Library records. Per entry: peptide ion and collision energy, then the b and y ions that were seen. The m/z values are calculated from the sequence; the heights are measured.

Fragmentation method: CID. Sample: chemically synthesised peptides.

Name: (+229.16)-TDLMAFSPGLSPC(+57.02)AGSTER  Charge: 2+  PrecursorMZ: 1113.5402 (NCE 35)
1) picco 1231.574: 100 <y12>
2) picco 995.507: 68 <b7>
3) picco 908.475: 59 <b6>
4) picco 690.369: 58 <b4>
5) picco 761.406: 57 <b5>
6) picco 1318.606: 56 <y13>
7) picco 446.245: 53 <b2>
8) picco 877.383: 39 <y8>
9) picco 1465.674: 39 <y14>
10) picco 964.415: 33 <y9>
11) picco 1780.836: 30 <y17>
12) picco 1536.711: 28 <y15>
13) picco 1077.499: 24 <y10>
14) picco 559.329: 23 <b3>
15) picco 1349.697: 22 <b11>
16) picco 733.341: 17 <y14(2+)>
17) picco 1092.560: 16 <b8>
18) picco 1262.665: 16 <b10>
19) picco 1667.752: 14 <y16>
20) picco 1134.521: 8 <y11>
21) picco 1149.581: 8 <b9>
22) picco 620.300: 6 <y6>
23) picco 331.218: 5 <b1>
24) picco 834.379: 4 <y16(2+)>
25) picco 1606.781: 4 <b13>
26) picco 1677.818: 4 <b14>
27) picco 1895.863: 4 <y18>
28) picco 405.209: 3 <y3>
29) picco 539.253: 2 <y10(2+)>
30) picco 549.263: 2 <y5>
31) picco 616.290: 2 <y12(2+)>
32) picco 780.331: 2 <y7>
33) picco 890.921: 2 <y17(2+)>
34) picco 1446.750: 2 <b12>
35) picco 567.764: 1 <y11(2+)>
36) picco 948.435: 1 <y18(2+)>

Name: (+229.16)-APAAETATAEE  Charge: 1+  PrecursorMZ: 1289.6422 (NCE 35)
1) picco 1142.589: 100 <b10>
2) picco 942.509: 62 <b8>
3) picco 841.462: 56 <b7>
4) picco 1013.547: 50 <b9>
5) picco 669.377: 44 <b5>
6) picco 770.425: 38 <b6>
7) picco 989.442: 27 <y10>
8) picco 540.334: 14 <b4>
9) picco 469.297: 11 <b3>
10) picco 398.260: 2 <b2>
11) picco 750.315: 1 <y7>

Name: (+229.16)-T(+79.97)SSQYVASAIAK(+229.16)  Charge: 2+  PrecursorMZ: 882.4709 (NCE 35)
1) picco 789.503: 100 <y6>
2) picco 1353.758: 83 <y11>
3) picco 718.466: 69 <y5>
4) picco 447.313: 57 <y2>
5) picco 1051.635: 51 <y8>
6) picco 975.439: 50 <b6>
7) picco 376.276: 37 <y1>
8) picco 560.397: 36 <y3>
9) picco 1317.629: 33 <b10>
10) picco 1046.476: 30 <b7>
11) picco 631.434: 28 <y4>
12) picco 1266.725: 26 <y10>
13) picco 411.184: 24 <b1>
14) picco 888.572: 23 <y7>
15) picco 1179.693: 23 <y9>
16) picco 1388.666: 19 <b11>
17) picco 713.307: 18 <b4>
18) picco 1204.545: 8 <b9>
19) picco 585.248: 6 <b3>
20) picco 1133.508: 5 <b8>
21) picco 498.216: 4 <b2>
22) picco 677.382: 1 <y11(2+)>

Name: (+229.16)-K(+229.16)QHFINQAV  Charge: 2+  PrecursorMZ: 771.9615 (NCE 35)
1) picco 713.422: 100 <b8(2+)>
2) picco 677.903: 87 <b7(2+)>
3) picco 556.853: 28 <b5(2+)>
4) picco 613.874: 25 <b6(2+)>
5) picco 500.311: 22 <b4(2+)>
6) picco 691.377: 9 <y6>
7) picco 587.428: 7 <b1>
8) picco 715.487: 7 <b2>
9) picco 1112.698: 7 <b5>
10) picco 852.546: 6 <b3>
11) picco 478.751: 5 <y8(2+)>
12) picco 999.614: 5 <b4>
13) picco 828.436: 4 <y7>
14) picco 1226.741: 3 <b6>
15) picco 544.309: 2 <y5>
16) picco 317.182: 1 <y3>
17) picco 431.225: 1 <y4>
18) picco 956.495: 1 <y8>

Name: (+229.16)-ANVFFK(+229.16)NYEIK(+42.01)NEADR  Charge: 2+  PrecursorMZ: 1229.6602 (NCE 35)
1) picco 1142.604: 100 <b15(2+)>
2) picco 887.458: 56 <y7>
3) picco 1571.862: 56 <b9>
4) picco 1165.713: 50 <b6>
5) picco 1293.607: 48 <y10>
6) picco 1279.756: 33 <b7>
7) picco 1179.564: 29 <y9>
8) picco 928.030: 27 <b11(2+)>
9) picco 661.387: 26 <b4>
10) picco 774.374: 26 <y6>
11) picco 1945.002: 26 <y13>
12) picco 985.051: 25 <b12(2+)>
13) picco 1650.865: 25 <y11>
14) picco 973.004: 24 <y13(2+)>
15) picco 514.319: 23 <b3>
16) picco 1049.572: 23 <b13(2+)>
17) picco 1797.933: 23 <y12>
18) picco 1684.946: 22 <b10>
19) picco 415.250: 20 <b2>
20) picco 808.456: 20 <b5>
21) picco 1442.820: 20 <b8>
22) picco 786.435: 19 <b9(2+)>
23) picco 1016.501: 19 <y8>
24) picco 1022.539: 18 <y14(2+)>
25) picco 1079.560: 17 <y15(2+)>
26) picco 899.470: 16 <y12(2+)>
27) picco 1855.052: 14 <b11>
28) picco 825.936: 12 <y11(2+)>
29) picco 604.269: 10 <y5>
30) picco 842.977: 9 <b10(2+)>
31) picco 1085.091: 7 <b14(2+)>
32) picco 1969.095: 6 <b12>
33) picco 721.913: 5 <b8(2+)>
34) picco 490.226: 4 <y4>
35) picco 361.183: 3 <y3>

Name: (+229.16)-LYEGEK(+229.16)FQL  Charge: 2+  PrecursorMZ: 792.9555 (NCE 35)
1) picco 727.408: 100 <b8(2+)>
2) picco 950.551: 59 <y6>
3) picco 1242.657: 55 <y8>
4) picco 764.487: 49 <y4>
5) picco 635.360: 48 <b3>
6) picco 663.379: 40 <b7(2+)>
7) picco 589.845: 37 <b6(2+)>
8) picco 343.254: 29 <b1>
9) picco 821.424: 29 <b5>
10) picco 1079.593: 27 <y7>
11) picco 506.318: 22 <b2>
12) picco 692.382: 10 <b4>
13) picco 893.529: 5 <y5>
14) picco 1178.682: 4 <b6>
15) picco 1325.751: 3 <b7>
16) picco 621.832: 1 <y8(2+)>